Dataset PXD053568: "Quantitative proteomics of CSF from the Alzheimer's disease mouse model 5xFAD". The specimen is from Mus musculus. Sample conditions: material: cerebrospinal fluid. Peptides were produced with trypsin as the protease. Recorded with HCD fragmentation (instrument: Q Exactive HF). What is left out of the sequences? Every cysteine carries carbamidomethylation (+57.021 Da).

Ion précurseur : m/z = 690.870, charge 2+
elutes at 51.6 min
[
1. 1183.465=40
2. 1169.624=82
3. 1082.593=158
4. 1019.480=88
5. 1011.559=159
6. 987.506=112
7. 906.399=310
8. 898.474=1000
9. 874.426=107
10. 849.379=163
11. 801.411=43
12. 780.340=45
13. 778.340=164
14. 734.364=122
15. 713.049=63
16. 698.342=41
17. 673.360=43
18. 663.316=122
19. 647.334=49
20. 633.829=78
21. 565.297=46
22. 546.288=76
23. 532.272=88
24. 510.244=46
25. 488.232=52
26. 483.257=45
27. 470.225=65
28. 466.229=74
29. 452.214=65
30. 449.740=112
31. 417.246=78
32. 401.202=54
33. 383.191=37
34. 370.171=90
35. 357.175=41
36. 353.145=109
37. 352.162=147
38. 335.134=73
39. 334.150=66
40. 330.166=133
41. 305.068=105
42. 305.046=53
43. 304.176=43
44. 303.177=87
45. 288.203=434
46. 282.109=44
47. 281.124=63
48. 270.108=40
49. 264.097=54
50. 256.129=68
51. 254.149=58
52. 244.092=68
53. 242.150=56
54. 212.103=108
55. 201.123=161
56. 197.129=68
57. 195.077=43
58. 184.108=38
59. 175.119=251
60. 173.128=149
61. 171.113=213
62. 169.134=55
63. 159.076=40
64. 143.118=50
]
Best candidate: NPSALPQLQEQR (confident, 99%)
Elemental formula: C58H97N19O20
Calculated monoisotopic mass: 1379.7157 Da
Matched intensity: 40%
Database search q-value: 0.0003
From protein: Alpha-2-antiplasmin (Serpinf2, Q61247)
Protein positions: 437-448
Observed mass: 1379.725 Da
Cleavage: one end was not made by the enzyme
Order taken from the database: N1-P2, P6-Q7, L8-E10
Peak annotations:
* 175.12 = y(1)
* 184.11 = a(2)
* 195.08 = b(2)-17
* 212.10 = b(2)
* 256.13 = int PSA
* 281.12 = b(3)-18
* 282.11 = b(3)-17
* 303.18 = y(2)
* 352.16 = b(4)-18
* 353.15 = b(4)-17
* 370.17 = b(4)
* 449.74 = y(7)^2+
* 466.23 = b(5)-17
* 483.26 = b(5)
* 673.36 = y(5)
* 898.47 = y(7)
* 1011.56 = y(8)
* 1082.59 = y(9)
* 1169.62 = y(10)